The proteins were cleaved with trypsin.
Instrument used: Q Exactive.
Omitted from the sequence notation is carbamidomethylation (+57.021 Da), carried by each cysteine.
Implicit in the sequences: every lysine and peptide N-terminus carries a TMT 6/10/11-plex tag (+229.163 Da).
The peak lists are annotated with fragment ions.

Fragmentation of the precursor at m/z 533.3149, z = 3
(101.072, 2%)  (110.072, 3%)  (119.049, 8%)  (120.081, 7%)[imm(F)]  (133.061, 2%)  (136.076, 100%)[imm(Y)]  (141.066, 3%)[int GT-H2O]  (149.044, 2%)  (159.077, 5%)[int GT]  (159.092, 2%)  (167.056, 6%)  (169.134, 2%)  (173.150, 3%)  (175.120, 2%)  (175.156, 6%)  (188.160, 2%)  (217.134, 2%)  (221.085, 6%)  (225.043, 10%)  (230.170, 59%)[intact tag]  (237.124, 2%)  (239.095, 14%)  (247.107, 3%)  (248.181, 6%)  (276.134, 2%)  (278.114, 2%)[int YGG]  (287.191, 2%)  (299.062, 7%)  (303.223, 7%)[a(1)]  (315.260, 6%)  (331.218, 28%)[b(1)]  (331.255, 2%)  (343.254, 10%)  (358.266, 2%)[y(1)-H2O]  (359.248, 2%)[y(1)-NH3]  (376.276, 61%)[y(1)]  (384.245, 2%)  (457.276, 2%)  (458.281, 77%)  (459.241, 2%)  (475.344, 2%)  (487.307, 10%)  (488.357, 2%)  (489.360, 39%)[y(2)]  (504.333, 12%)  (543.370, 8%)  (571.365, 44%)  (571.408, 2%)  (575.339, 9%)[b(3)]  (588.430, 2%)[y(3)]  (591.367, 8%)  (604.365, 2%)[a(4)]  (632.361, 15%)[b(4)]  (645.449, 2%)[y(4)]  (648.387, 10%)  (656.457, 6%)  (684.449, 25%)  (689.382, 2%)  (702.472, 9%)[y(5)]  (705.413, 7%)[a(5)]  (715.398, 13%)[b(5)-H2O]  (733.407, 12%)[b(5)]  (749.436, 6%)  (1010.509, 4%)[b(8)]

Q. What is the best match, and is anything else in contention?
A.
1. TPFGTYGGVLK	0.99